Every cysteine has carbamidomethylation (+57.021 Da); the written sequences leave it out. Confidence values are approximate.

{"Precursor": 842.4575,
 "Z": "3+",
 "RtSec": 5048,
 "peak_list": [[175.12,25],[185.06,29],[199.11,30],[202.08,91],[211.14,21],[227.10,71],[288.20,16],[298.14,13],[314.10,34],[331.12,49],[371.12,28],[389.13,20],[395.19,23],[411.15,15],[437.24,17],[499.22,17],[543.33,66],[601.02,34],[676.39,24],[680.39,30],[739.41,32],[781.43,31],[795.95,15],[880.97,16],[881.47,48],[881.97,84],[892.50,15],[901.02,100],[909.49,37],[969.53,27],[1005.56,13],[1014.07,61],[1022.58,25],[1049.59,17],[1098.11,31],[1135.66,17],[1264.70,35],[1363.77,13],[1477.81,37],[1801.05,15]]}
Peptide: SNEPAPEPLINVELLQTHPASLR (confidence 90%)
Molecular formula: C111H181N31O36
Calculated monoisotopic mass: 2524.3286 Da
Bond coverage: 17 of 22
From protein: Adventurous gliding motility protein AgmK (agmK, Q1D2V1)
Taxon: Myxococcus xanthus
Observed mass: 2524.351 Da
Order taken from the database: S1-N2, P6-E7, P8-L9, P19-S21
Fragment matches: y1 at 175.12, b2-NH3 at 185.06, int(EP-CO) at 199.11, b2 at 202.08, int(PL) at 211.14, int(EP) at 227.10, y2 at 288.20, int(EPA) at 298.14, b3-NH3 at 314.10, b3 at 331.12, int(EPAP) at 395.19, b4-NH3 at 411.15, int(PEPL) at 437.24, b5 at 499.22, y5 at 543.33, y6 at 680.39, y13²⁺ at 739.41, y7 at 781.43, y14²⁺ at 795.95, y16-NH3²⁺ at 892.50, y16²⁺ at 901.02, y8 at 909.49, y18²⁺ at 1014.07, y9 at 1022.58, y19²⁺ at 1049.59, y20²⁺ at 1098.11, y10 at 1135.66, y11 at 1264.70, y12 at 1363.77, y13 at 1477.81, y16 at 1801.05

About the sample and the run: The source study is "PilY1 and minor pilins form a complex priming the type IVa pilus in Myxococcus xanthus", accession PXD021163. Origin (species): Myxococcus xanthus DK 1622. Sample conditions: strain: DK1622 derivative. Proteins were cut into peptides with trypsin. Recorded on Q Exactive.